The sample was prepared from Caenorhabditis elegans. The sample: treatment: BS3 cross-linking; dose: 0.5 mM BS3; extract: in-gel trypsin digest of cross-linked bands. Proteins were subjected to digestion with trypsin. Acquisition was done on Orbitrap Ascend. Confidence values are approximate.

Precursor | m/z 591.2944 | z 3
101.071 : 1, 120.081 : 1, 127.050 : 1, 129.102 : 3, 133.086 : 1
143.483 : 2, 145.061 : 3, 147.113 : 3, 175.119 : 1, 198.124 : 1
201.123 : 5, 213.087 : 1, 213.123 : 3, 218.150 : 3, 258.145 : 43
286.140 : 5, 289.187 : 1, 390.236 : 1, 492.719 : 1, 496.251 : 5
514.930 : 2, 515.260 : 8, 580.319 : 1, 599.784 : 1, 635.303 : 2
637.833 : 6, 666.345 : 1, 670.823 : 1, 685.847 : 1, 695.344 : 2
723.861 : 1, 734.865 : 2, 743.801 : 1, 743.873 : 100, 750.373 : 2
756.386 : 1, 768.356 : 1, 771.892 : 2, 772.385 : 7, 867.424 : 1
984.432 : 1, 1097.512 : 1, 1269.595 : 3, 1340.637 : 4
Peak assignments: 743.87 = y13^2, 258.15 = a2, 637.83 = y11^2, 286.14 = b2, 201.12 = y2-NH3, 496.25 = y13^3, 145.06 = a1, 129.10 = y1-H2O, 147.11 = y1, 218.15 = y2, 695.34 = y12^2, 734.87 = y13-H2O^2, 289.19 = y3, 390.24 = y4, 213.09 = int PD, 580.32 = y10^2
Proposed peptide: (+57.02)-DIPDDEIEREITAAK (confidence 45%); or D(+57.02)IPDDEIEREITAAK (confidence 25%)